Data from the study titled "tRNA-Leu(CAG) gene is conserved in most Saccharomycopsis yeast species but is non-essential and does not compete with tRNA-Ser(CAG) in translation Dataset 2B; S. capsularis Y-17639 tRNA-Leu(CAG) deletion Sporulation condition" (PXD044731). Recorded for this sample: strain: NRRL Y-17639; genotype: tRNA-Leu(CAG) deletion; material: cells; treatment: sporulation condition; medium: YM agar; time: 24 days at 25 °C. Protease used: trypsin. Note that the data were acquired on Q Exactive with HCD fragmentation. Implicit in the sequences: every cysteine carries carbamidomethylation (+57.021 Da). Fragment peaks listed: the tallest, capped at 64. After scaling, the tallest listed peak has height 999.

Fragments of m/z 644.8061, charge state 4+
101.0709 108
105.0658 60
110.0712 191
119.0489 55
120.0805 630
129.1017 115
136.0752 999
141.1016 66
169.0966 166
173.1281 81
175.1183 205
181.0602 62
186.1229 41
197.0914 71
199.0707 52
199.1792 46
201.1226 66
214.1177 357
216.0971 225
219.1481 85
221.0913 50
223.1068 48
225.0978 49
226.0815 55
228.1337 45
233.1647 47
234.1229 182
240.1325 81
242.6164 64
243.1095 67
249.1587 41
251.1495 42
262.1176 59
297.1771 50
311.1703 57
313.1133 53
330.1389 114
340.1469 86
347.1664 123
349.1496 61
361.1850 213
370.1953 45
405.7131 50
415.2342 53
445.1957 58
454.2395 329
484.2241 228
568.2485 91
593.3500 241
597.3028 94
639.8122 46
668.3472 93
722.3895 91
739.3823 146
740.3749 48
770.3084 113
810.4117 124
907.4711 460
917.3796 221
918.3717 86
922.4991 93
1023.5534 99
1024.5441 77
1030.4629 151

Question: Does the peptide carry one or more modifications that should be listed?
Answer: No modifications to list.

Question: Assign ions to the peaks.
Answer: 175.1183 [y1], 347.1664 [y3], 484.2241 [y4], 242.6164 [y4++], 597.3028 [y5], 668.3472 [y6], 739.3823 [y7], 370.1953 [y7++], 810.4117 [y8], 405.7131 [y8++], 907.4711 [y9], 454.2395 [y9++], 568.2485 [b5], 770.3084 [b7], 917.3796 [b8], 1030.4629 [b9], 330.1389 [y3-NH3], 639.8122 [y12-H2O++], 141.1016 [internal-PA-CO], 169.0966 [internal-PA], 173.1281 [internal-LS-CO], 201.1226 [internal-LS], 214.1177 [internal-AAA], 216.0971 [internal-SQ], 234.1229 [internal-NF-CO], 240.1325 [internal-PAA], 243.1095 [internal-QN], 251.1495 [internal-HL], 262.1176 [internal-NF], 311.1703 [internal-PAAA], 101.0709 [immonium Q], 110.0712 [immonium H], 120.0805 [immonium F], 136.0752 [immonium Y]

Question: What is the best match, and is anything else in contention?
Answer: MADHLSDFLYSQNFPAAAIHGDR - 99%

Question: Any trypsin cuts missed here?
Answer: It has none.

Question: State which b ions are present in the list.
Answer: b5, b7, b8 and b9.